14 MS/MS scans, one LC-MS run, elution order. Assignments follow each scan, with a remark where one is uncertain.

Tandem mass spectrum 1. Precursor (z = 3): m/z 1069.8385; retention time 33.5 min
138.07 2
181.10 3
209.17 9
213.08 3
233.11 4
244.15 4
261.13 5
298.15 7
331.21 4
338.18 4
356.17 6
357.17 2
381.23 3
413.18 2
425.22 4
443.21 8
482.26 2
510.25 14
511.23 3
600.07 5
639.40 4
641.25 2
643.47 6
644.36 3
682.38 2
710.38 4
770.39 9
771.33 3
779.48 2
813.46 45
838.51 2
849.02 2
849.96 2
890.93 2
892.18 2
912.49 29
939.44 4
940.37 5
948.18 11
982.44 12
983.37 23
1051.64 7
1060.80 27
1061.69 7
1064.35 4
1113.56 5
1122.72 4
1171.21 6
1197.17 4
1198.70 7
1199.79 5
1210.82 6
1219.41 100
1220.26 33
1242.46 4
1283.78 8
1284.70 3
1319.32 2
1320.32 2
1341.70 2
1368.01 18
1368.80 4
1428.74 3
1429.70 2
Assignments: 643.47 [y6] | 1341.70 [y12] | 1122.72 [y22²⁺] | 1171.21 [y23²⁺] | 1219.41 [y24²⁺] | 813.46 [y24³⁺] | 1368.01 [y27²⁺] | 912.49 [y27³⁺] | 983.37 [y29³⁺] | 261.13 [b2] | 641.25 [b6] | 770.39 [b7] | 1051.64 [b10] | 233.11 [a2] | 644.36 [y6 M+1] | 771.33 [b7 M+1]
Ranking: {"MEPDPAEPPSTTVEAAN[Deamidated]GAEQARVDKGPEGR": "35%", "MEPDPAEPPSTTVEAANGAEQARVDKGPEGR at M+1": "20%", "MEPDPAEPPSTTVEAANGAEQ[Deamidated]ARVDKGPEGR": "5%", "something unlisted": "40%"}

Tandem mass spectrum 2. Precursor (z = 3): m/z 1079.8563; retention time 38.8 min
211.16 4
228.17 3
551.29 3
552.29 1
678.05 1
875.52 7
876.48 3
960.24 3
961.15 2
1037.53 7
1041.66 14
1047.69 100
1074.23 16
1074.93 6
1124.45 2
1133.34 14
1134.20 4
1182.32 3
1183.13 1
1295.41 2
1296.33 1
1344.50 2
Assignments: 875.52 [y8] | 228.17 [b2] | 551.29 [b5] | 960.24 [b18²⁺] | 1295.41 [y25-H3PO4²⁺] | 211.16 [b2-NH3] | 1133.34 [b22-H3PO4²⁺] | 1047.69 [p-H3PO4³⁺] | 1074.23 [p-H2O³⁺] | 552.29 [b5 M+1] | 876.48 [y8 M+1]
Ranking: {"ARPPEPRPPSTPAPPVRDSCSS[Phospho]PPSLNYGK": "55%", "ARPPEPRPPSTPAPPVRDS[Phospho]CSSPPSLNYGK": "10%", "ARPPEPRPPSTPAPPVRDSCS[Phospho]SPPSLNYGK": "10%", "something unlisted": "25%"}
These differ only in where the modification sits.

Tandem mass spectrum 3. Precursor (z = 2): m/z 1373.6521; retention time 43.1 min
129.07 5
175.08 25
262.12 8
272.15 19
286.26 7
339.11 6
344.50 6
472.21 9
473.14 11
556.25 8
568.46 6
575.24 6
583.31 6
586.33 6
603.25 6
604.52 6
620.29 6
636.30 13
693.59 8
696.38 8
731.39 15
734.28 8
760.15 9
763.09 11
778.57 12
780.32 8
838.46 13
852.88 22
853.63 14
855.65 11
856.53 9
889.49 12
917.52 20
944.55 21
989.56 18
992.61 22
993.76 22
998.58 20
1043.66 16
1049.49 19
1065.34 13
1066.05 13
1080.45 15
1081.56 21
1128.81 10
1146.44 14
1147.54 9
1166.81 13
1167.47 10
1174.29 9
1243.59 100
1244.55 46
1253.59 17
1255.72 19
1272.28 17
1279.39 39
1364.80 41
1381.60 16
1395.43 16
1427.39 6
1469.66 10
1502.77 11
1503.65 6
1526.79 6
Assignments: 175.08 [y1] | 272.15 [y2] | 636.30 [y5] | 838.46 [y7] | 992.61 [y9] | 1049.49 [y10] | 1146.44 [y11] | 1243.59 [y12] | 1469.66 [y14] | 1526.79 [y15] | 1128.81 [y22²⁺] | 603.25 [b5] | 731.39 [b6] | 889.49 [b8] | 1502.77 [b14] | 472.21 [b4-H2O] | 586.33 [b5-NH3] | 575.24 [a5] | 473.14 [b4-NH3 or y4] | 1147.54 [y11 M+1] | 1244.55 [y12 M+1] | 1503.65 [b14 M+1]
Ranking: {"MKETIQGTGSWGPEPPGPGTTYSNPR at M+1": "99%"}
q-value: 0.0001

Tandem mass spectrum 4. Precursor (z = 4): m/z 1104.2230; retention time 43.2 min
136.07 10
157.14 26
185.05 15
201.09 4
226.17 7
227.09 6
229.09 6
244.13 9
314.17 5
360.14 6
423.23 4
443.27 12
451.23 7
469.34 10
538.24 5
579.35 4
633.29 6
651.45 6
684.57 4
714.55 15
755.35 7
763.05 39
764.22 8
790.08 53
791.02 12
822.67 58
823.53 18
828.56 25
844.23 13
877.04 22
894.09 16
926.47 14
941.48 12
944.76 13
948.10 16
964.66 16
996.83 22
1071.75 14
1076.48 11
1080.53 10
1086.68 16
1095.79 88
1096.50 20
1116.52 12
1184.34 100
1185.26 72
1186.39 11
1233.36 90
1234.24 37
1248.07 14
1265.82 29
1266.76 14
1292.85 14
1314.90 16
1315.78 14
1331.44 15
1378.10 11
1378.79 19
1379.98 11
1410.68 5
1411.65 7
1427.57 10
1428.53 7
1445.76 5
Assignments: none made
Ranking: unknown

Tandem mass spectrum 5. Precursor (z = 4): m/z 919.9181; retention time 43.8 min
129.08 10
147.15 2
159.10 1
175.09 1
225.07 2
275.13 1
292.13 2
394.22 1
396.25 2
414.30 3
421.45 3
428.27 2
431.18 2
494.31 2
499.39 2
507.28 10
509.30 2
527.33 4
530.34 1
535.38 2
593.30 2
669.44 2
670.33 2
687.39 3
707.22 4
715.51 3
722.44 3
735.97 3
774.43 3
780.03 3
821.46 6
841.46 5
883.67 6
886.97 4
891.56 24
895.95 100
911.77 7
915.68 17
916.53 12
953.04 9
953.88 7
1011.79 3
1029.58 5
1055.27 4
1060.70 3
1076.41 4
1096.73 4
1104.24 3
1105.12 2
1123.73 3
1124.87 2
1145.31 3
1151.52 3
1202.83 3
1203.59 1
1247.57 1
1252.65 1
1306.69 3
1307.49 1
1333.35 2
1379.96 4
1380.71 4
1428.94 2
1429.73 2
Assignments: 507.28 [y8²⁺] | 1060.70 [y19²⁺] | 1104.24 [y20²⁺] | 953.04 [y27³⁺] | 722.44 [b6] | 821.46 [b7] | 1076.41 [b10] | 735.97 [b14²⁺] | 129.08 [y1-H2O] | 715.51 [y13-H3PO4²⁺] | 1011.79 [y19-H3PO4²⁺] | 1055.27 [y20-H3PO4²⁺] | 1202.83 [y23-H3PO4²⁺]
Ranking: {"KYSDVEVPASVTGHSFASDGDSGTCS[Phospho]PLRHSFQK": "55%", "KYSDVEVPASVTGHSFASDGDS[Phospho]GTCSPLRHSFQK": "25%", "KYSDVEVPASVTGHSFASDGDSGT[Phospho]CSPLRHSFQK": "5%", "something unlisted": "15%"}
These differ only in where the modification sits.

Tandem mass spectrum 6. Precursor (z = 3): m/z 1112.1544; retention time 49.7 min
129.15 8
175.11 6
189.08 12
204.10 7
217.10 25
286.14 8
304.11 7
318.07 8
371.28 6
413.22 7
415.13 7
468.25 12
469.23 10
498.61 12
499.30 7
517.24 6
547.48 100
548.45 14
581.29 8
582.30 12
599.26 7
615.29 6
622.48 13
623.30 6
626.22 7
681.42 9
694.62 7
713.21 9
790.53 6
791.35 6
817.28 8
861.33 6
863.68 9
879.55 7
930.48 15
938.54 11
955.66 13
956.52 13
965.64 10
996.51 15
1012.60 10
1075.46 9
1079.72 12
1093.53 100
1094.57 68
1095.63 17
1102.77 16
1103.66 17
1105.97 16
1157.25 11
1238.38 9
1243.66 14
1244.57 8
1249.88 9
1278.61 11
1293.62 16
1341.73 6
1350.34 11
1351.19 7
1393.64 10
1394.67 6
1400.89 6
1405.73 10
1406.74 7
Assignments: 371.28 [y3] | 468.25 [y4] | 582.30 [y5] | 681.42 [y6] | 996.51 [y9] | 1093.53 [y10] | 547.48 [y10²⁺] | 1278.61 [y12] | 1393.64 [y13] | 955.66 [y18²⁺] | 1249.88 [y24²⁺] | 1350.34 [y26²⁺] | 1400.89 [y27²⁺] | 217.10 [b2] | 304.11 [b3] | 129.15 [y1-H2O] | 1075.46 [y10-H2O] | 286.14 [b3-H2O] | 415.13 [b4-H2O] | 189.08 [a2] | 1105.97 [p-H2O³⁺] | 1094.57 [y10 M+1] | 1394.67 [y13 M+1]
Ranking: {"SESETTNSTAMTAISDSNLDGQPPCDVNPHSK at M+1": "70%", "SESETTNSTAMTAISDSN[Deamidated]LDGQPPCDVNPHSK": "15%", "something unlisted": "15%"}
Either deamidation, or the instrument picked a heavier isotope.

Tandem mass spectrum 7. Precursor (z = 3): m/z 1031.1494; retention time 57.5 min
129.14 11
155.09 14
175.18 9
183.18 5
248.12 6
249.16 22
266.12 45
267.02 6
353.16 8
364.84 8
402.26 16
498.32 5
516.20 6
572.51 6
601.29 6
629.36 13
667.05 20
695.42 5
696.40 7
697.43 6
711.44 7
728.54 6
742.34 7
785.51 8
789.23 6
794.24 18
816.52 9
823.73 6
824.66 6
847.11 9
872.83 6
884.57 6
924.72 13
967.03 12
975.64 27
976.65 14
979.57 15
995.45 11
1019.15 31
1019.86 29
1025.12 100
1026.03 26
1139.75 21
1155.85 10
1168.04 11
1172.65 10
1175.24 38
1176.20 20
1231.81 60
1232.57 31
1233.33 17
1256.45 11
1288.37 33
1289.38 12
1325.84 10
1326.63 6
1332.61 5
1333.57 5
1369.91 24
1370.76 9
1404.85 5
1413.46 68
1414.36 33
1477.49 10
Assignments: 175.18 [y1] | 402.26 [y3] | 728.54 [y6] | 364.84 [y6²⁺] | 1332.61 [y11] | 667.05 [y11²⁺] | 847.11 [y15²⁺] | 975.64 [y17²⁺] | 1139.75 [y20²⁺] | 1175.24 [y21²⁺] | 1288.37 [y23²⁺] | 1369.91 [y24²⁺] | 1413.46 [y25²⁺] | 1477.49 [y26²⁺] | 266.12 [b2] | 353.16 [b3] | 516.20 [b4] | 629.36 [b5] | 742.34 [b6] | 711.44 [y6-NH3] | 248.12 [b2-H2O] | 249.16 [b2-NH3] | 498.32 [b4-H2O] | 601.29 [a5] | 785.51 [a7] | 884.57 [a8] | 1231.81 [y22²⁺ or y10] | 1025.12 [p-H2O³⁺] | 1333.57 [y11 M+1]
Ranking: {"HQSYILAVNDQETGSDTTCWLPNDARR at M+1": "85%", "something unlisted": "15%"}

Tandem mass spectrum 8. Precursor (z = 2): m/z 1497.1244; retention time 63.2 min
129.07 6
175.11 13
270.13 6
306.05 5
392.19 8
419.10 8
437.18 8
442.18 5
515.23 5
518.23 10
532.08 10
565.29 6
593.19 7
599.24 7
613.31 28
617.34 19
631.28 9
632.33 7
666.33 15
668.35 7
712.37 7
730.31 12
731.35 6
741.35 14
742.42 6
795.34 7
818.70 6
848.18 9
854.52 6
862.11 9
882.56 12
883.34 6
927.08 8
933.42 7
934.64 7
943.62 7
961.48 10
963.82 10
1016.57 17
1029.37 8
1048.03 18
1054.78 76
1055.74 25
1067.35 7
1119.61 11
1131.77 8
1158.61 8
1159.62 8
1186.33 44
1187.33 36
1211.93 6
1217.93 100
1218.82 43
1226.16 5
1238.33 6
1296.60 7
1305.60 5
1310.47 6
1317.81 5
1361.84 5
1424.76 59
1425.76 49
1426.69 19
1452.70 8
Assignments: 175.11 [y1] | 306.05 [y2] | 437.18 [y3] | 565.29 [y4] | 666.33 [y5] | 795.34 [y6] | 882.56 [y7] | 1029.37 [y8] | 1158.61 [y9] | 1016.57 [y18²⁺] | 617.34 [b6] | 730.31 [b7] | 961.48 [b9] | 599.24 [b6-H2O] | 712.37 [b7-H2O] | 933.42 [a9] | 731.35 [b7 M+1]
Ranking: {"VVTSDDIQCPSSSPESSDEFSETQMMR at M+1": "85%", "something unlisted": "15%"}
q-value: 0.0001

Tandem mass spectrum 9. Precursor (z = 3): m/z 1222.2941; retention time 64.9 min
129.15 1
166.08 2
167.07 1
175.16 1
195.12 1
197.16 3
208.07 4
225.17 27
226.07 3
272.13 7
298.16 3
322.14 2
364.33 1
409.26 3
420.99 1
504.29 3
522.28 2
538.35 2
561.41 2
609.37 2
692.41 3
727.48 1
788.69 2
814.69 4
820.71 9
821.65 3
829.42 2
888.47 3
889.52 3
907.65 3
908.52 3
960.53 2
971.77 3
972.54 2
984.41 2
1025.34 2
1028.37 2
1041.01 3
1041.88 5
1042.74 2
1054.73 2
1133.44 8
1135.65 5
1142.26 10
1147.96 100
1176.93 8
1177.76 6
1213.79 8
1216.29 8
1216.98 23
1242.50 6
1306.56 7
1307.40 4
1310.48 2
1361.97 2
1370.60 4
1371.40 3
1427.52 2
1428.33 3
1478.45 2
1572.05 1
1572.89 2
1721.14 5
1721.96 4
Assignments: 175.16 [y1] | 272.13 [y2] | 814.69 [y16²⁺] | 907.65 [y18²⁺] | 1306.56 [y25²⁺] | 1370.60 [y26²⁺] | 1478.45 [y28²⁺] | 1721.14 [y33²⁺] | 1147.96 [y33³⁺] | 225.17 [b2] | 322.14 [b3] | 409.26 [b4] | 522.28 [b5] | 609.37 [b6] | 1142.26 [b22²⁺] | 504.29 [b5-H2O] | 197.16 [a2] | 1133.44 [y22²⁺ or b22-H2O²⁺] | 1216.29 [p-H2O³⁺]
Ranking: {"SHPSLSTTNQQMSPIIQ[Deamidated]SVGSTSSSPALLGIREPR": "40%", "SHPSLSTTN[Deamidated]QQMSPIIQSVGSTSSSPALLGIREPR": "20%", "SHPSLSTTNQ[Deamidated]QMSPIIQSVGSTSSSPALLGIREPR": "15%", "SHPSLSTTNQQ[Deamidated]MSPIIQSVGSTSSSPALLGIREPR": "10%"}
These differ only in where the modification sits.

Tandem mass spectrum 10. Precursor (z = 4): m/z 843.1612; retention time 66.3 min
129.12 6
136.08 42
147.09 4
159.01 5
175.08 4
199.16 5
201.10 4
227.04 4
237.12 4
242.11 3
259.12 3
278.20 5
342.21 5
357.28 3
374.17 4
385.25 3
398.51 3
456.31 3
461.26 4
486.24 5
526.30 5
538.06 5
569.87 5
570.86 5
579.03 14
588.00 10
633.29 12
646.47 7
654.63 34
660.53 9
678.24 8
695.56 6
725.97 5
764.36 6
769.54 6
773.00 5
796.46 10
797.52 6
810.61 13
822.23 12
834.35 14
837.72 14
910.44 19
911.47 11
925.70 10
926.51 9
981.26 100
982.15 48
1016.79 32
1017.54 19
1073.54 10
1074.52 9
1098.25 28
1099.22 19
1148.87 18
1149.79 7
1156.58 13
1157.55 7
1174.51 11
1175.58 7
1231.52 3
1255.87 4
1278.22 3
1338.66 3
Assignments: 147.09 [y1] | 374.17 [y3] | 461.26 [y4] | 695.56 [y12²⁺] | 810.61 [y14²⁺] | 981.26 [y17²⁺] | 654.63 [y17³⁺] | 1016.79 [y18²⁺] | 1098.25 [y19²⁺] | 1148.87 [y20²⁺] | 486.24 [b4] | 633.29 [b5] | 796.46 [b6] | 910.44 [b7] | 1073.54 [b8] | 1174.51 [b9] | 588.00 [b9²⁺] | 925.70 [b15²⁺] | 242.11 [y2-H2O] | 357.28 [y3-NH3] | 1278.22 [y22-H2O²⁺] | 1156.58 [b9-H2O] | 579.03 [y15³⁺ or b9-H2O²⁺] | 136.08 [imm(Y)] | 797.52 [b6 M+1] | 911.47 [b7 M+1] | 1175.58 [b9 M+1]
Ranking: {"RTPMFYNYTYAPEDTEVLRPYSNVSNLK at M+1": "45%", "RTPMFYN[Deamidated]YTYAPEDTEVLRPYSNVSNLK": "30%", "RTPMFYNYTYAPEDTEVLRPYSN[Deamidated]VSNLK": "10%", "something unlisted": "15%"}

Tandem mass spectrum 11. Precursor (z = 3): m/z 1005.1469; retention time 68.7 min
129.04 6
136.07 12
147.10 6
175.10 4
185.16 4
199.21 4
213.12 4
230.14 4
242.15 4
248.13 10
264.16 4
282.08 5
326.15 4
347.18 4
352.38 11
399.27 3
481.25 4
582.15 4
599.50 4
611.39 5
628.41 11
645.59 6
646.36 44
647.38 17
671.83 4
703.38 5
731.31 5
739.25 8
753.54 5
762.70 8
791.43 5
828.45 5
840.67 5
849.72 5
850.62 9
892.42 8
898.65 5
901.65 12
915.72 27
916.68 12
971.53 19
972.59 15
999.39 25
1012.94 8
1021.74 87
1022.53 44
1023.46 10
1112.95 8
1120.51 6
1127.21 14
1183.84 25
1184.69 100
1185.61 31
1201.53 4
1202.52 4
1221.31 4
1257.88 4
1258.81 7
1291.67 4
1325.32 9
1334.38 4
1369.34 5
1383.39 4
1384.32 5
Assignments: 147.10 [y1] | 248.13 [y2] | 347.18 [y3] | 646.36 [y6] | 971.53 [y9] | 703.38 [b5] | 352.38 [b5²⁺] | 481.25 [b7²⁺] | 762.70 [b12²⁺] | 915.72 [b15²⁺] | 1021.74 [b17²⁺] | 1383.39 [b24²⁺] | 230.14 [y2-H2O] | 628.41 [y6-H2O] | 1183.84 [y11 or b20²⁺] | 647.38 [y6 M+1]
Ranking: {"RRQFDEESLESFSSMPDPIDPTTVTK at M+1": "35%", "something unlisted": "65%"}

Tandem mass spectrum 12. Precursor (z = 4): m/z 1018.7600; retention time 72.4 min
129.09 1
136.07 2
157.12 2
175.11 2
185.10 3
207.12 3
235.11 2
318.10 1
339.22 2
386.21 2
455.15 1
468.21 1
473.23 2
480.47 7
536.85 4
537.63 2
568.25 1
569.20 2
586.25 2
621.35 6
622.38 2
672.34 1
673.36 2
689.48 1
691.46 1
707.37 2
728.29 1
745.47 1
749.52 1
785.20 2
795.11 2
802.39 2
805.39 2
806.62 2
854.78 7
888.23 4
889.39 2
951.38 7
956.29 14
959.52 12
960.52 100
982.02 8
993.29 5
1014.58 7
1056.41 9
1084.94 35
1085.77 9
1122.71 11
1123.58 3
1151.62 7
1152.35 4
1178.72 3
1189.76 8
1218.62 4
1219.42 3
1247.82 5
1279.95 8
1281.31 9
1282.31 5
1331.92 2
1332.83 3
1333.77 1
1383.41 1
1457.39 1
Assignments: 175.11 [y1] | 621.35 [y5] | 959.52 [y8] | 480.47 [y8²⁺] | 536.85 [y9²⁺] | 1332.83 [y11] | 982.02 [y17²⁺] | 1281.31 [y22²⁺] | 1331.92 [y23²⁺] | 888.23 [y23³⁺] | 1084.94 [y29³⁺] | 1122.71 [y30³⁺] | 1189.76 [y32³⁺] | 1218.62 [y33³⁺] | 1279.95 [y35³⁺] | 235.11 [b2] | 802.39 [b8-H2O] | 207.12 [a2] | 622.38 [y5 M+1] | 1333.77 [y11 M+1]
Ranking: {"FSPSSNSISSTSNLTPTFRPSSSIQQMEIPLKPAYDR at M+1": "95%"}
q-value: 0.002

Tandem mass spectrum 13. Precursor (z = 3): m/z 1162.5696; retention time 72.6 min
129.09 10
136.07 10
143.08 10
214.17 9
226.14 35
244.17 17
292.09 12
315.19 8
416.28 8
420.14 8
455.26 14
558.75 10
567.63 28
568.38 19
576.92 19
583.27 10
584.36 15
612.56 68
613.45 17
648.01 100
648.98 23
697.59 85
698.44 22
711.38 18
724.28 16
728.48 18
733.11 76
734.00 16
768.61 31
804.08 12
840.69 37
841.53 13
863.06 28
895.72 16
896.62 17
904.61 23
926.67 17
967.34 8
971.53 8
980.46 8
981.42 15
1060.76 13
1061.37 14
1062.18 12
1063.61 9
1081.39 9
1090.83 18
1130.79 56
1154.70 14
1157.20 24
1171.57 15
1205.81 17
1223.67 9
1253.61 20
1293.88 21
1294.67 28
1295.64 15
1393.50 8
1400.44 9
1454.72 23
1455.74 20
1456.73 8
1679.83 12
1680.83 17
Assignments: 244.17 [y2] | 315.19 [y3] | 416.28 [y4] | 971.53 [y8] | 1171.57 [y10] | 1454.72 [y13] | 1679.83 [y15] | 840.69 [y15²⁺] | 904.61 [y16²⁺] | 292.09 [b2] | 455.26 [b3] | 583.27 [b4] | 711.38 [b5] | 980.46 [b8] | 1081.39 [b9] | 576.92 [b10²⁺] | 1223.67 [b11] | 612.56 [b11²⁺] | 1294.67 [b12] | 648.01 [b12²⁺] | 697.59 [b13²⁺] | 733.11 [b14²⁺] | 768.61 [b15²⁺] | 804.08 [b16²⁺] | 129.09 [y1-H2O] | 226.14 [y2-H2O] | 895.72 [y16-H2O²⁺] | 967.34 [y18-NH3²⁺] | 1063.61 [b9-H2O] | 1253.61 [y11-NH3 or y25²⁺] | 136.07 [imm(Y)] | 1295.64 [b12 M+1] | 1455.74 [y13 M+1]
Ranking: {"QYYQQPTATAAAVAAAAQPQPSVAETYYQTAPK at M+1": "40%", "QYYQQPTATAAAVAAAAQ[Deamidated]PQPSVAETYYQTAPK": "20%", "QYYQQPTATAAAVAAAAQPQ[Deamidated]PSVAETYYQTAPK": "20%", "something unlisted": "20%"}

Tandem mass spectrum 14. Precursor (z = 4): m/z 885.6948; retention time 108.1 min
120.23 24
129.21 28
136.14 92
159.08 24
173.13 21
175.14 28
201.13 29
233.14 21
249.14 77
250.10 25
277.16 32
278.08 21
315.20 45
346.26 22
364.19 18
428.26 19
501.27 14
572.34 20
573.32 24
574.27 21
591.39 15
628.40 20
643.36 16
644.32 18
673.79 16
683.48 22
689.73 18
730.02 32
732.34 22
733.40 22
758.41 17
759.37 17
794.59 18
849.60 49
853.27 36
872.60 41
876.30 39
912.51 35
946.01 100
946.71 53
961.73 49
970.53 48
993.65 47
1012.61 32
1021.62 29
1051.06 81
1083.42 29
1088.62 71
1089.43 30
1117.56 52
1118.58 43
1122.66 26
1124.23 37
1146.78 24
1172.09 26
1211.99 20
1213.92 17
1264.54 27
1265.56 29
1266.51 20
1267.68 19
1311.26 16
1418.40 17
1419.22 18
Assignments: 175.14 [y1] | 683.48 [y5] | 970.53 [y8] | 1117.56 [y9] | 1264.54 [y10] | 961.73 [y16²⁺] | 1418.40 [y25²⁺] | 946.01 [y25³⁺] | 1021.62 [y27³⁺] | 1088.62 [y29³⁺] | 277.16 [b2] | 364.19 [b3] | 591.39 [b5] | 644.32 [b12²⁺] | 1211.99 [b22²⁺] | 346.26 [b3-H2O] | 573.32 [b5-H2O] | 912.51 [b8-NH3] | 249.14 [a2] | 120.23 [imm(F)] | 136.14 [imm(Y)] | 1118.58 [y9 M+1]
Ranking: {"YLSINIPQGGKDMSIQSTLDLFFSAEELEHR at M+1": "98%"}
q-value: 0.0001

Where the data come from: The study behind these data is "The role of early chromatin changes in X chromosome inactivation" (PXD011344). Sample species: Mus musculus. Recorded for this sample: strain: TX1072 female embryonic stem cell line or derived clone; material: embryonic stem cell nuclear extract; extract: anti-FLAG immunoprecipitation, on-bead digest. The digesting enzyme was trypsin. The measurements used Orbitrap Fusion as the mass spectrometer and HCD for fragmentation. MS2 resolution: low (0.5 m/z tolerance).